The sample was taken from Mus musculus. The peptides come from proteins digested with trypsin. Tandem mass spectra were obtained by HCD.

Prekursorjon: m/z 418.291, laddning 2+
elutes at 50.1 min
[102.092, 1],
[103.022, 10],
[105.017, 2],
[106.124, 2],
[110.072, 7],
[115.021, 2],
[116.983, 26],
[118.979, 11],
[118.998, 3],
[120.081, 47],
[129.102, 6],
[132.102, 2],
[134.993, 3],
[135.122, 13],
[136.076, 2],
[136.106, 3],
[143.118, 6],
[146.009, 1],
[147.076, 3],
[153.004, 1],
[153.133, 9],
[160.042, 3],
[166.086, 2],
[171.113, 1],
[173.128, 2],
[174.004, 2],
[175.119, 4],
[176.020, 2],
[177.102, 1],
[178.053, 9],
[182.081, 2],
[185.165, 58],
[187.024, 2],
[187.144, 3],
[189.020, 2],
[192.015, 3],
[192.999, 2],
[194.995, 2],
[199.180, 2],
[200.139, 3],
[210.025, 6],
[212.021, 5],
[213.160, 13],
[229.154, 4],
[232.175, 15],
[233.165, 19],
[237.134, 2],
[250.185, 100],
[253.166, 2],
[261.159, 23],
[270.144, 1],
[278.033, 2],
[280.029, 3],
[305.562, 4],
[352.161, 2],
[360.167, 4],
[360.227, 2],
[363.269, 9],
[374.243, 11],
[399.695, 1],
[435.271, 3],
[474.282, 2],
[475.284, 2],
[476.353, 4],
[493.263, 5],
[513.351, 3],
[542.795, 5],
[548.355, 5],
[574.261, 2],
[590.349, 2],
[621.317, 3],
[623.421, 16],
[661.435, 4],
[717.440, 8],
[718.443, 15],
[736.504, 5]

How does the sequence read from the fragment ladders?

For the precursor at m/z 418.291 in charge state 2+, the neutral mass is 834.567 Da.

y-ion series, C-terminus onward, starting at 19.018 (water plus a proton):
y1 153.133: +134.115 = K(+6.02)
y2 250.185: +97.052 = P
y3 363.269: +113.084 = L/I
y4 476.353: +113.084 = L/I
y5 623.421: +147.068 = F
y6 736.504: +113.083 = L/I
Gap from the last y ion to MH+: 99.07 = V

From a start of one proton (1.007), the b ions read from the N-terminal end:
b2 213.160: +212.153 = a gap (could be L/I + V, in either order)
b3 360.227: +147.067 = F

Answer: the peptide is VLFLIPK(+6.02), with calculated mass 834.567 Da. These steps cannot tell L from I.

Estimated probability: 99%
Assignments: imm(F) = 120.081 | y1-H2O = 135.122 | y1-NH3 = 136.106 | y1 = 153.133 | a2 = 185.165 | b2 = 213.160 | y2-H2O = 232.175 | internal LF-CO = 233.165 | y2 = 250.185 | internal LF = 261.159 | b3 = 360.227 | y3 = 363.269 | internal LFL = 374.243 | y4 = 476.353 | y5 = 623.421 | y6 = 736.504